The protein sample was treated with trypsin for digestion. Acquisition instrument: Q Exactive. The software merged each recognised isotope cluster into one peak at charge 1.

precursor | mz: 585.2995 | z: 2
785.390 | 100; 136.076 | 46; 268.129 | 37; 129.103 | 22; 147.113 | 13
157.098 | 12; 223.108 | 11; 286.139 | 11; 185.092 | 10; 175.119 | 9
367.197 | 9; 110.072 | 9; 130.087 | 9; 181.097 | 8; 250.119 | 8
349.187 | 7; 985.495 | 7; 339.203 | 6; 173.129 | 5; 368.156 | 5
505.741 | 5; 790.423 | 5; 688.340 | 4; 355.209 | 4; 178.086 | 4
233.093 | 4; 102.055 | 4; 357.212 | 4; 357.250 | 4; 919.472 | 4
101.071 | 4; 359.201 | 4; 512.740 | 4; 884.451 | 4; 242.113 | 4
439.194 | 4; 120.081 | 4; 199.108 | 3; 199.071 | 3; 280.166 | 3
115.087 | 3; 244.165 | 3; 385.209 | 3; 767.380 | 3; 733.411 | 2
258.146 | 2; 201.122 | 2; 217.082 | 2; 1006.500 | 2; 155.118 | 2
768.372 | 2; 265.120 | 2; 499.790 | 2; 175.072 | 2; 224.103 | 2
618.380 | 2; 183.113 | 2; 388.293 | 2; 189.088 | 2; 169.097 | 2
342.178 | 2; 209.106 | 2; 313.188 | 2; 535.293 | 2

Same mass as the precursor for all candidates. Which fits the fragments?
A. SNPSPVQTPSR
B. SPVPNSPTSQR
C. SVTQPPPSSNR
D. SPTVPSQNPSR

Option D: SPTVPSQNPSR.

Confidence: firm, 99%
Fragment assignments:
y7: 785.390
b3-H2O: 268.129
a2: 157.098
b3: 286.139
b2: 185.092
y1: 175.119
b4-H2O: 367.197
int PT-H2O: 181.097
y9: 985.495
int TV-CO: 173.129
y6: 688.340
a4: 357.212
imm(Q): 101.071
y3: 359.201
y8: 884.451
int PT: 199.108
b4: 385.209
y7-H2O: 767.380
a3: 258.146
int TV: 201.122
y7-NH3: 768.372
int TV-H2O: 183.113
y3-NH3: 342.178